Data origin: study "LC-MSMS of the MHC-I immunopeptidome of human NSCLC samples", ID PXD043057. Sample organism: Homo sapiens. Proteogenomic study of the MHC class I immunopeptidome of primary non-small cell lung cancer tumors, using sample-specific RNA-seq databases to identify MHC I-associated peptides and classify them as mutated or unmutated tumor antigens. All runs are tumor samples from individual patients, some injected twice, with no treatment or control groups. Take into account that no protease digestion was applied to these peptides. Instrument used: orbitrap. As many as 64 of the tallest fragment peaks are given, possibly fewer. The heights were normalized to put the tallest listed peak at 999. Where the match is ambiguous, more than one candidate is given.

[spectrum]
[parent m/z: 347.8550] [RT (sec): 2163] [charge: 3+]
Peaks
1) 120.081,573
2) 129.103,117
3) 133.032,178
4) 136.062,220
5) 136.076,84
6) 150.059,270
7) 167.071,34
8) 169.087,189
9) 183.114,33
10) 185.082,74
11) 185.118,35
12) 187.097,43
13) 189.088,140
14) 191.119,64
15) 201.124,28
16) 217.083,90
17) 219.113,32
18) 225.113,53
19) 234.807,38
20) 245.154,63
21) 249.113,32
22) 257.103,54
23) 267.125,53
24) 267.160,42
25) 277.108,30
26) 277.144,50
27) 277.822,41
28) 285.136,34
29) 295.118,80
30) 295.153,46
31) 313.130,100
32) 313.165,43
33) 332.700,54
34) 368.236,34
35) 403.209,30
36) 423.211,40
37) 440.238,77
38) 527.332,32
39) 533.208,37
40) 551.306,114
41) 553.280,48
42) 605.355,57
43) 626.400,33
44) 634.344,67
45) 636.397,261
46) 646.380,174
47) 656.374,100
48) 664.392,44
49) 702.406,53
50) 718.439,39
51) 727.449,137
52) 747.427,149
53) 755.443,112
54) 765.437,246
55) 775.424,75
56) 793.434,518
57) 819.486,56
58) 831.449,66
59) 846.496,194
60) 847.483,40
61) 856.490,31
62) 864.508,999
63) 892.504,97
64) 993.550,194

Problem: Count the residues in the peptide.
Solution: Its length is 8 residues.

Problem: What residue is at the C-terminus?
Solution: That is methionine (M).

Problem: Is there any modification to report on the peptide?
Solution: No modification to report.

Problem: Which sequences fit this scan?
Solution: HERKIEVM - confident

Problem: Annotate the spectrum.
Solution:
mz,ion
150.059,y1
332.700,b5++
423.211,b3
551.306,b4
636.397,a5
646.380,b5-H2O
664.392,b5
765.437,a6
775.424,b6-H2O
793.434,b6
864.508,a7
892.504,b7

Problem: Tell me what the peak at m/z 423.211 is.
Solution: The signal at m/z 423.211 corresponds to b3, namely the first 3 residues (HER), charge 1+.

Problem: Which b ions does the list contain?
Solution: b3, b4, b5, b6 and b7.

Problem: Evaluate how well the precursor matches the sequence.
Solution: By calculation the m/z is 347.8552, which means an error of -0.5 ppm.